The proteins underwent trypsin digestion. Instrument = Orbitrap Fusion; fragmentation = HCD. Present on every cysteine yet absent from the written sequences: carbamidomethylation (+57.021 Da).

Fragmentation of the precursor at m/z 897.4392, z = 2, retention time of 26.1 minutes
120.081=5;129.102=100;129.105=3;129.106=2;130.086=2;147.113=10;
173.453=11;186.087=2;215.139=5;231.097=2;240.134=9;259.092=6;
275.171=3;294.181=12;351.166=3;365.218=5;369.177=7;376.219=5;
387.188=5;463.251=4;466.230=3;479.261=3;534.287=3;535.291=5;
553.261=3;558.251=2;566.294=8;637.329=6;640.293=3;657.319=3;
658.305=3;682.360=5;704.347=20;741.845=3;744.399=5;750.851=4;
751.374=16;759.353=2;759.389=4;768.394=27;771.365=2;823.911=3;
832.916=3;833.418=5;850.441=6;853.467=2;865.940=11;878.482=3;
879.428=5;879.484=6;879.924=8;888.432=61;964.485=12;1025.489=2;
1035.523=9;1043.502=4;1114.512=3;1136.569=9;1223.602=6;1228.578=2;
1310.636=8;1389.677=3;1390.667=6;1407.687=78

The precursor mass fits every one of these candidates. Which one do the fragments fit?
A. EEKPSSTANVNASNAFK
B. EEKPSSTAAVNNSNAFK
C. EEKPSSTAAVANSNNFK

EEKPSSTANVNASNAFK (A). A count of matched b and y ions gives 24 for A, 20 for B and 16 for C.

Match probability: 0.99
Fragment annotation:
ion	m/z
y1	147.11
y2	294.18
y3	365.22
y4	479.26
y5	566.29
y6	637.33
y7	751.37
y8	850.44
y9	964.49
y10	1035.52
y11	1136.57
y12	1223.60
y13	1310.64
y14	1407.69
y14++	704.35
y15++	768.39
y16++	832.92
b2	259.09
b3	387.19
b6	658.31
b7	759.35
b10	1043.50
b12	1228.58
b15++	750.85
y1-H2O	129.10
y1-NH3	130.09
y8-NH3	833.42
y14-H2O	1389.68
y14-NH3	1390.67
y15-H2O++	759.39
y16-H2O++	823.91
b3-H2O	369.18
b4-H2O	466.23
b5-H2O	553.26
b6-H2O	640.29
b10-H2O	1025.49
b15-H2O++	741.85
a2	231.10
prec-H2O++	888.43
int AN	186.09
int PSSTAN	558.25
Imm-F	120.08